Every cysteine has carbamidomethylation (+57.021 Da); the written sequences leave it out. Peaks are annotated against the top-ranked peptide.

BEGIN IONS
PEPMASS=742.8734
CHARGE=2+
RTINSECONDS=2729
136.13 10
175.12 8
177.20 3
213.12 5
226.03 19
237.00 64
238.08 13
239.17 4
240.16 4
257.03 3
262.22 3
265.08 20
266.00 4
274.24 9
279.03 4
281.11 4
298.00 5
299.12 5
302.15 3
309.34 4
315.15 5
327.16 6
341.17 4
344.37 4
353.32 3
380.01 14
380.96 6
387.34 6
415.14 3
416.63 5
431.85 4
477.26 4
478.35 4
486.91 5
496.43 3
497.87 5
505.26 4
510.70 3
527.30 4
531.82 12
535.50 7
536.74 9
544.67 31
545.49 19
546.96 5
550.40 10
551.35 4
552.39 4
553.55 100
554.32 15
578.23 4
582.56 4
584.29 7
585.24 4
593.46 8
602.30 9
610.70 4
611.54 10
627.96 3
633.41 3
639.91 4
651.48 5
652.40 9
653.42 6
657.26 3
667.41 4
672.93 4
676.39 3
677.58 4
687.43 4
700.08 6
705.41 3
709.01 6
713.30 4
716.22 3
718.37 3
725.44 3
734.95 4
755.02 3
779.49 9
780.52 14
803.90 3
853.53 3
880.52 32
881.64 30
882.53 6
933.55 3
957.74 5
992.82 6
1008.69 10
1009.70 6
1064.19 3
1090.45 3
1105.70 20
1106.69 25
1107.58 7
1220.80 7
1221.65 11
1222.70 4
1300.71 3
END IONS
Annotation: 136.13 [imm. Y] | 175.12 [y1] | 237.00 [a2] | 265.08 [b2] | 274.24 [y2] | 380.01 [b3] | 387.34 [y3] | 477.26 [b4] | 544.67 [y9-H2O^2+] | 550.40 [y4] | 551.35 [y4 iso1] | 553.55 [y9^2+] | 633.41 [y5-H2O] | 651.48 [y5] | 779.49 [y6] | 880.52 [y7] | 1008.69 [y8] | 1009.70 [y8 iso1] | 1105.70 [y9]
Leading candidate: TYDPQTQTYIVR (0.99)
Chemical formula: C66H101N17O22; Matched intensity: 43%; Backbone bonds with an ion: 10 of 11; Neutral mass: 1483.732 Da

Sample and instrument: The analysed material came from Methylorubrum extorquens PA1. Conditions of this sample: strain: PA1; material: bacterial cells; setting: in planta (Arabidopsis thaliana phyllosphere). The digest was prepared with trypsin. Acquired on Orbitrap Fusion with HCD. Fragment m/z values are accurate only to about 0.5.